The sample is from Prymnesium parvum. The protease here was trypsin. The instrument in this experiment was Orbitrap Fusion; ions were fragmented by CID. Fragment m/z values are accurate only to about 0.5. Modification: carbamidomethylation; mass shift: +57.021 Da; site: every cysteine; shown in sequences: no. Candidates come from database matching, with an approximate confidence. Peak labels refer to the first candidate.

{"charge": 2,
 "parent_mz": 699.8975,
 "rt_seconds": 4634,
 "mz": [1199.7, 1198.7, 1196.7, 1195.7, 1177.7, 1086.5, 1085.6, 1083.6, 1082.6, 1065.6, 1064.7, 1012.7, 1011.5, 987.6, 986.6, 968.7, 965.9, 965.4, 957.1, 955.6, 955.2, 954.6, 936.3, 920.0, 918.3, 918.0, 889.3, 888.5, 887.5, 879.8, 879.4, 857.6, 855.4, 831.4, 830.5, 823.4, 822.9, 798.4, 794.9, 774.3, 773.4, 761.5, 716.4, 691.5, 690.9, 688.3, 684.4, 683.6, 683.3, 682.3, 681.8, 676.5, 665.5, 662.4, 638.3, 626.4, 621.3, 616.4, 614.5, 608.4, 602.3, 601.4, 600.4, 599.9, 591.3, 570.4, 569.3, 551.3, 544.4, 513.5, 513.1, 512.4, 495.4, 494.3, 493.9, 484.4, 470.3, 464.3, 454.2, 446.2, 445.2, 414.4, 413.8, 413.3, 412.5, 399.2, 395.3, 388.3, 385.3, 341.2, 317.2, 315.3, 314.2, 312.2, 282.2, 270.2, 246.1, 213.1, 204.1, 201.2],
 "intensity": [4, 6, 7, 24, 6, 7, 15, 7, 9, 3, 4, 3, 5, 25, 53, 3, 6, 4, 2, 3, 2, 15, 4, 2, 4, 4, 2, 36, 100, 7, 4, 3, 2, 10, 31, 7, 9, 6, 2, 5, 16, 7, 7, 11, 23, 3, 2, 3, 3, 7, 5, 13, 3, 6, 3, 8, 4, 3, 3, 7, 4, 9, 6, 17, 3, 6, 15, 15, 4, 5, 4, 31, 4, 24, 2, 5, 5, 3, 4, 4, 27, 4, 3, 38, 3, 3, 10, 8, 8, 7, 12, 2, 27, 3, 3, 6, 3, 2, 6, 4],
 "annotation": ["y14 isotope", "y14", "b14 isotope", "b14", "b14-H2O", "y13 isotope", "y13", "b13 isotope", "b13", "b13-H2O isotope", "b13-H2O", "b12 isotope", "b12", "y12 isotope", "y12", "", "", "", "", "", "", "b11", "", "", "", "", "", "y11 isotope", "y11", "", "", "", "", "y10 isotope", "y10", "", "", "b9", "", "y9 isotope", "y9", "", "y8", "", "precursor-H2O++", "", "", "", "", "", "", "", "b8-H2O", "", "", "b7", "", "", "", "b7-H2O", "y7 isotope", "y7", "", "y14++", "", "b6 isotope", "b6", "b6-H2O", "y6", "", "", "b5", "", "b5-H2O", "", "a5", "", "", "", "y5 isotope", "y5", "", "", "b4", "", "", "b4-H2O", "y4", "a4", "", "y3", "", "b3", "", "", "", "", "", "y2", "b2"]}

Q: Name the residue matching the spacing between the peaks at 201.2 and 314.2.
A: The spacing comes out at 113.0. That corresponds to leucine or isoleucine (L/I), residue mass 113.1.

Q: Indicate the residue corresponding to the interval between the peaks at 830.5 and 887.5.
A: Gap 57.0: glycine (G), residue mass 57.0.

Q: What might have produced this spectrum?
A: TVLVVGGGDGVGALGK (confidence 0.99)